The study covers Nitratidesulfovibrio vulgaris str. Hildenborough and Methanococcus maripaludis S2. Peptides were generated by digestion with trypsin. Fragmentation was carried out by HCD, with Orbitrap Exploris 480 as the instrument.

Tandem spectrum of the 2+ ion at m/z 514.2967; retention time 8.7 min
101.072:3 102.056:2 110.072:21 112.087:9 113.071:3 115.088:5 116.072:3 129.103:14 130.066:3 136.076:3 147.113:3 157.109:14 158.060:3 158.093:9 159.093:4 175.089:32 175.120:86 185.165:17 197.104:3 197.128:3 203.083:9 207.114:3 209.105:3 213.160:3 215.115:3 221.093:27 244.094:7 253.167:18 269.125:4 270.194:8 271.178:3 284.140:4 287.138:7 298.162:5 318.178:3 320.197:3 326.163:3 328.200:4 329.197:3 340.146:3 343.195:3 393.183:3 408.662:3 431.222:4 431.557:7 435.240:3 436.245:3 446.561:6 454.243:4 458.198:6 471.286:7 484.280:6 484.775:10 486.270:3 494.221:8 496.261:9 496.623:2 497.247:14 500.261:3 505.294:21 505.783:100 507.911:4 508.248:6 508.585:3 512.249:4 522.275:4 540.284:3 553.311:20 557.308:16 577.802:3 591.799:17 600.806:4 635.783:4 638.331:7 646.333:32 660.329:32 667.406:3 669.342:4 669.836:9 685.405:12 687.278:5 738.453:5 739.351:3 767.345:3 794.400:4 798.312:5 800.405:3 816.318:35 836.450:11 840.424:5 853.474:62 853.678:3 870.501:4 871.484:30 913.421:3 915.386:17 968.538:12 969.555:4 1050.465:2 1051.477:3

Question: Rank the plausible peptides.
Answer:
1. RWKPVADR (confident, 99%)

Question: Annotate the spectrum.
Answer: 112.087 [immonium R-17], 157.109 [y1-18], 158.093 [y1-17], 159.093 [immonium W], 175.120 [y1], 326.163 [b2-17], 436.245 [y7^2], 471.286 [b3], 505.294 [precursor-18^2], 505.783 [precursor-17^2], 540.284 [y5-17], 557.308 [y5], 667.406 [b5], 685.405 [y6], 738.453 [b6], 836.450 [b7-17], 853.474 [b7], 871.484 [y7]

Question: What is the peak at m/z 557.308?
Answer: The ion at m/z 557.308 is y5, corresponding to the last 5 residues (PVADR), charge 1+.